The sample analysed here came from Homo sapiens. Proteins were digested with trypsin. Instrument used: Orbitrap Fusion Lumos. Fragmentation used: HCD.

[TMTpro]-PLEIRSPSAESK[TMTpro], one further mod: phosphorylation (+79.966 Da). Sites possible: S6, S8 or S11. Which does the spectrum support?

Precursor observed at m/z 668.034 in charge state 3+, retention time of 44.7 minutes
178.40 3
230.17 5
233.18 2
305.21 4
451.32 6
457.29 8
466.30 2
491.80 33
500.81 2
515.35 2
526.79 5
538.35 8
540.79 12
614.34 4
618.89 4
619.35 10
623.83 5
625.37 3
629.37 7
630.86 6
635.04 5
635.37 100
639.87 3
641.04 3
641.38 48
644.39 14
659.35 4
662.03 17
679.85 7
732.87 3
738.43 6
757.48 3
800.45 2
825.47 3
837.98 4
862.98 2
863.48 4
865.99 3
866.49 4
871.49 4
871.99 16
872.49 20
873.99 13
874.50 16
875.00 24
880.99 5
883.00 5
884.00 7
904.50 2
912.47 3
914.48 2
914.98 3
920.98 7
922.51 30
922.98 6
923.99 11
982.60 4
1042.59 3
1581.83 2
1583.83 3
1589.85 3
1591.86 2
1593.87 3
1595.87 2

With the modification at S6, the peptide reads [TMTpro]-PLEIRS[Phospho]PSAESK[TMTpro]. Judged by b6++ at 540.79, y5 at 825.47 and y6 at 922.51, the fit is to S6 and not to S8. S6, not S11, is consistent with y2 at 538.35, b6++ at 540.79 and y6 at 922.51.

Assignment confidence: secure
Labelled peaks:
305.21,whole tag
451.32,y1
457.29,b5++
491.80,b6-H3PO4++
515.35,b2
538.35,y2
540.79,b6++
623.83,b8-H2O++
630.86,y9-H3PO4++
635.37,precursor-H3PO4+++
644.39,b3
659.35,b9-H2O++
662.03,precursor-H2O+++
679.85,y9++
732.87,b10++
738.43,y4
757.48,b4
825.47,y5
904.50,y6-H2O
922.51,y6
982.60,b6-H3PO4